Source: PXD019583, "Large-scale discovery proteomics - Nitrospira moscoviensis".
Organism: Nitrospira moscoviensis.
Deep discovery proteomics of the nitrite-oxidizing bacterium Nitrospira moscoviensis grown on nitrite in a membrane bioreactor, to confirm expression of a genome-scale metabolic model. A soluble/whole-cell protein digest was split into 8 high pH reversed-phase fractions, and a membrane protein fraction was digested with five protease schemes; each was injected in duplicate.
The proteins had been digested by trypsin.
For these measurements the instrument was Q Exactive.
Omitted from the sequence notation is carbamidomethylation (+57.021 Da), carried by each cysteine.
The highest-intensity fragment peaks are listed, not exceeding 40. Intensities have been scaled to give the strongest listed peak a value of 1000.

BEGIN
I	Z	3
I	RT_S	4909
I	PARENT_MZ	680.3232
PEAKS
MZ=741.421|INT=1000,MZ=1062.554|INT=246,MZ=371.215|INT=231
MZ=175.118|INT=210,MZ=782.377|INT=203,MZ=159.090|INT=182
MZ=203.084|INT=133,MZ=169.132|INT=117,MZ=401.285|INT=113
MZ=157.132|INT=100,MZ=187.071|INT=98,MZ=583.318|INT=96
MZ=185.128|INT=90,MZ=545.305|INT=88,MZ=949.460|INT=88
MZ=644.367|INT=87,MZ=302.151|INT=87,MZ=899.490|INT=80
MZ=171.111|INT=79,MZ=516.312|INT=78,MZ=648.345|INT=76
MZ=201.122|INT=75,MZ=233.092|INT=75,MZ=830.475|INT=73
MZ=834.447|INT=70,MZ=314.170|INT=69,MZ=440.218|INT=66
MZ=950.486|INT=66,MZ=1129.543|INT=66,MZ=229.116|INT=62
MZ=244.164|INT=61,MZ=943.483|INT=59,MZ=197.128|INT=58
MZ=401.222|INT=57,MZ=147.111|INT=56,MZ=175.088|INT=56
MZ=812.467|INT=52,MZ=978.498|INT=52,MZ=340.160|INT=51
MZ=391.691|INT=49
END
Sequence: MTNTFMLAGESDPQDIIR (good, 90%)
Chemical formula: C86H139N23O30S2
Calculated mass: 2037.9500 Da
Mass error: -1.1 ppm
Matched intensity: 50%
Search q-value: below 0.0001
From protein: Putative peptidase (tldD, A0A0K2GAC9)
Protein positions: 375-392
Observed mass: 2037.948 Da
Order not fixed by the main ion series: M1-T2, N3-A8, G9-E10, S11-D12
What each peak is:
m/z 157.132: int LA-CO
m/z 175.118: y1
m/z 185.128: int LA
m/z 187.071: int GE
m/z 201.122: int DI-CO
m/z 229.116: int DI
m/z 233.092: b2
m/z 371.215: y6^2
m/z 401.285: y3
m/z 516.312: y4
m/z 644.367: y5
m/z 741.421: y6
m/z 943.483: y8
m/z 1129.543: y10